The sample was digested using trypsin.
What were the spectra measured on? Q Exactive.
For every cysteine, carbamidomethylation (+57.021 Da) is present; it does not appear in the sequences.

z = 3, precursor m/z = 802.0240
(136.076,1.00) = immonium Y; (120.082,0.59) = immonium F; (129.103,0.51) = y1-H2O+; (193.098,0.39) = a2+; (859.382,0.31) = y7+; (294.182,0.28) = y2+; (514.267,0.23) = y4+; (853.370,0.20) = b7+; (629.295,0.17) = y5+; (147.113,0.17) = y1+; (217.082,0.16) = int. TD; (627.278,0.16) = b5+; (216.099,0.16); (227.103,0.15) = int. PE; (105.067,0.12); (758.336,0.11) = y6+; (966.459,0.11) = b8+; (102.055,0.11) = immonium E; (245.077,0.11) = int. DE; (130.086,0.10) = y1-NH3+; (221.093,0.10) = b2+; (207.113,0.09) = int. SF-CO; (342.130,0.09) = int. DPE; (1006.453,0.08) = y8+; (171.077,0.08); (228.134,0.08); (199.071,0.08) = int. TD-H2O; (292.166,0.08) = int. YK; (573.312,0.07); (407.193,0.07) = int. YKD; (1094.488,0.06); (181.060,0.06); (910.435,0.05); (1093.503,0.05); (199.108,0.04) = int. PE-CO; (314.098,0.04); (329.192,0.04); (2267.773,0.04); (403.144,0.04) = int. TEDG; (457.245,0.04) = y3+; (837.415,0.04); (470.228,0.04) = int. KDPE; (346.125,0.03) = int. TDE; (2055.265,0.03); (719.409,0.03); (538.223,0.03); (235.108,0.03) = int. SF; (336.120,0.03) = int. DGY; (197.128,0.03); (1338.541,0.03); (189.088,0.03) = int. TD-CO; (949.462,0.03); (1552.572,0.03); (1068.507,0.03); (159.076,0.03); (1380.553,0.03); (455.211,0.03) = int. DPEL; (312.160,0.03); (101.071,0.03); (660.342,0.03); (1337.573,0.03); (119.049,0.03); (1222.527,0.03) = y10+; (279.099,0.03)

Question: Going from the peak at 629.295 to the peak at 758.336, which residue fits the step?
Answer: The interval measures 129.041 and matches glutamate (E), residue mass 129.043.

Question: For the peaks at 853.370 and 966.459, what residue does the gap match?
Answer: The separation is 113.089, consistent with leucine or isoleucine (L/I) at residue mass 113.084.

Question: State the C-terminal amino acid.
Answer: K, lysine.

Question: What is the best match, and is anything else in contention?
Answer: GYYKDPELTDESFTEDGYFK
Reliability: 99%

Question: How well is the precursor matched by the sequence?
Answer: Taking 802.0216 as the calculated m/z, the error equals +3.0 ppm.

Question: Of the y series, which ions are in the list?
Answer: y1, y2, y3, y4, y5, y6, y7, y8 and y10.